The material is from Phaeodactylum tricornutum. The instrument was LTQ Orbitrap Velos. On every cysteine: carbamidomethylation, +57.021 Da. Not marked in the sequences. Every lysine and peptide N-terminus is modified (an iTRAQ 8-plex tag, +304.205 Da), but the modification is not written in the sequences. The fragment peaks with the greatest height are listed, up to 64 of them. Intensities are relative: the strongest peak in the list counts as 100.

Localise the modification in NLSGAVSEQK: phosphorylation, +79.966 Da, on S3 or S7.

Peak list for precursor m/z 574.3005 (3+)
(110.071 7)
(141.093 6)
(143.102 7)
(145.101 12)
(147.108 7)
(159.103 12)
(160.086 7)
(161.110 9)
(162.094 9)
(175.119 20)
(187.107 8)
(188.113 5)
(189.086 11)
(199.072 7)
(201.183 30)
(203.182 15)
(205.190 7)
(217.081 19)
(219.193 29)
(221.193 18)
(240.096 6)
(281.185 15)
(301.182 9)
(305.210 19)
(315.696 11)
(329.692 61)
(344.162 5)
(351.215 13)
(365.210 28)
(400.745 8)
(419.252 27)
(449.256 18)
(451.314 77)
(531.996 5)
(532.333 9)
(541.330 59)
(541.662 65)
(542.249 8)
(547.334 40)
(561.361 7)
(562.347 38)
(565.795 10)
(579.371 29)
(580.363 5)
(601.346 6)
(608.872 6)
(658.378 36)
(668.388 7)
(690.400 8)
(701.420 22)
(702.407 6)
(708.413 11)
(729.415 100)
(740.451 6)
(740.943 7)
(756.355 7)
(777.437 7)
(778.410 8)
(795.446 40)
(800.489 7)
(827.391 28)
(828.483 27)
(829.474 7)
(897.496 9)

What is seen for b4 at 756.355, y4 at 795.446 and b5 at 827.391 fits S3 and does not fit S7. The modified site is S3, giving NLS[Phospho]GAVSEQK.

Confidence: very likely, 90%
Peak annotations:
451.31 → y1
579.37 → y2
708.41 → y3
795.45 → y4
419.25 → b1
532.33 → b2
756.36 → b4
827.39 → b5
561.36 → y2-H2O
562.35 → y2-NH3
690.40 → y3-H2O
777.44 → y4-H2O
778.41 → y4-NH3
658.38 → b4-H3PO4
729.42 → b5-H3PO4
828.48 → b6-H3PO4
187.11 → int(VS)
189.09 → int(SE-CO)
199.07 → int(SE-H2O)
217.08 → int(SE)
305.21 → cleaved tag
829.47 → b6-H3PO4 isotope